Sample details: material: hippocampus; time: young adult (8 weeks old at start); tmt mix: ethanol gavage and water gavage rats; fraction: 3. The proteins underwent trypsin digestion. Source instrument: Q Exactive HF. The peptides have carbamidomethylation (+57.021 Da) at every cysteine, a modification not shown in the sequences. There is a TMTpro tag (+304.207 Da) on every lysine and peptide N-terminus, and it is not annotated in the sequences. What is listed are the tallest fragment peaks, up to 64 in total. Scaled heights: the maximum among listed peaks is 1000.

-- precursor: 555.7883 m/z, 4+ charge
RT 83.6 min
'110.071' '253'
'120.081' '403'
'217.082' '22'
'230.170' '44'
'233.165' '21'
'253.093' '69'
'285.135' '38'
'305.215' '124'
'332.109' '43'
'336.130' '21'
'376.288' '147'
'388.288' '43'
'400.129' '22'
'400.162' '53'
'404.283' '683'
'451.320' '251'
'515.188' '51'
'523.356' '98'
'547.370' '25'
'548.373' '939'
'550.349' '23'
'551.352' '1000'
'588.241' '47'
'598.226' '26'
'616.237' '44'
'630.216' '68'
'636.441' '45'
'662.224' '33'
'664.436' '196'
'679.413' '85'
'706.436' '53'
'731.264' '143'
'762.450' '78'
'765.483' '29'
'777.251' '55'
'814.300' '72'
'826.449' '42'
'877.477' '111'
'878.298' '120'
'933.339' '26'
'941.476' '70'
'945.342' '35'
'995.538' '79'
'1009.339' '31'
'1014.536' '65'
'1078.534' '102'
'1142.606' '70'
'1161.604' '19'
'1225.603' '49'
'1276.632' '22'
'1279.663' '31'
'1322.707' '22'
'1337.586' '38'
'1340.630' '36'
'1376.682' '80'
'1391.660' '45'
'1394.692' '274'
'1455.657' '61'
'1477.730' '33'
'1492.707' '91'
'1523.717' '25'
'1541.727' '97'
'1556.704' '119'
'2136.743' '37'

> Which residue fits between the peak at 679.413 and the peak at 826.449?
Observed 147.036, residue mass 147.035, matched to methionine (M) with oxidation.

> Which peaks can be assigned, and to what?
110.071	immonium H
120.081	immonium F
217.082	internal-TD
253.093	internal-HD
285.135	internal-FH
305.215	tag ion
332.109	internal-TDD
376.288	a1
400.129	internal-HDM[Oxidation]
400.162	internal-DFH
404.283	b1
451.320	y1
515.188	internal-DDFH
523.356	a2
548.373	y2
551.352	b2
636.441	a3
664.436	b3
679.413	y3
762.450	y4-64
765.483	b4
826.449	y4
877.477	y5-64
941.476	y5
995.538	b6
1014.536	y6-64
1078.534	y6
1142.606	b7
1161.604	y7-64
1225.603	y7
1276.632	y8-64
1279.663	b8
1340.630	y8
1376.682	b9-18
1391.660	y9-64
1394.692	b9
1455.657	y9
1477.730	b10-64
1492.707	y10-64
1523.717	b10-18
1541.727	b10
1556.704	y10

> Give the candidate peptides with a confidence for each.
VFITDDFHDM[Oxidation]MPK
Probability: 99%
Other candidates: -

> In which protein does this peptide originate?
Endoplasmin (Hsp90b1, Q66HD0), residues 416 to 428.

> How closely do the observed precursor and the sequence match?
m/z (calc) = 555.7886; error = -0.5 ppm.

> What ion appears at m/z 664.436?
Peak m/z 664.436 -> b3: the first 3 residues (VFI), charge 1+.

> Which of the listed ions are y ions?
y1, y2, y3, y4, y5, y6, y7, y8, y9 and y10.